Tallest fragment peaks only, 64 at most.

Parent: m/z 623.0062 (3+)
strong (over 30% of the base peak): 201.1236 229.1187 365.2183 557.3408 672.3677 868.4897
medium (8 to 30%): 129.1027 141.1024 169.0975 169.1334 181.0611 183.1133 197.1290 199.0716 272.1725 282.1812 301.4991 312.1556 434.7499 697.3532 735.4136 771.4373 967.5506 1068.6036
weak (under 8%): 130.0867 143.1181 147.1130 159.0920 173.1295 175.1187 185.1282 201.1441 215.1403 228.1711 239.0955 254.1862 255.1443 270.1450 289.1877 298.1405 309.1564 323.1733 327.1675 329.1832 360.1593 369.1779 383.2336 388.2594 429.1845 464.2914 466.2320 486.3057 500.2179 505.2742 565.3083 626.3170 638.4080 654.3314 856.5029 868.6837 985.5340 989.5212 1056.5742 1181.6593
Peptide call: DLMSAPAITVPVDATLPR (0.99)
PTMs: none
Molecular formula: C82H139N21O26S
Monoisotopic mass: 1865.9921 Da
Explained intensity: 64%
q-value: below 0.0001
Observed mass: 1865.997 Da
Stretches of unproven order: D1-L2, S4-I8, T15-L16
Peak labels: 141.1024 is int(AP-CO); 169.0975 is int(AP); 169.1334 is int(VP-CO); 175.1187 is y1; 185.1282 is int(AI); 197.1290 is int(VP); 201.1236 is a2; 215.1403 is int(IT); 229.1187 is b2; 255.1443 is y2-NH3; 272.1725 is y2; 282.1812 is int(PAI); 312.1556 is int(PVD); 327.1675 is int(SAPA); 360.1593 is b3; 429.1845 is b4-H2O; 434.7499 is y8++; 486.3057 is y4; 500.2179 is b5-H2O; 557.3408 is y5; 672.3677 is y6; 771.4373 is y7; 868.4897 is y8; 967.5506 is y9; 1068.6036 is y10

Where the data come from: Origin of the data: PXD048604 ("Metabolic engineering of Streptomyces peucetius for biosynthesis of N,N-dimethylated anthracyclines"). Material from Streptomyces peucetius subsp. caesius was analysed. For digestion, trypsin was used. Fragmentation: HCD; instrument: Q Exactive HF.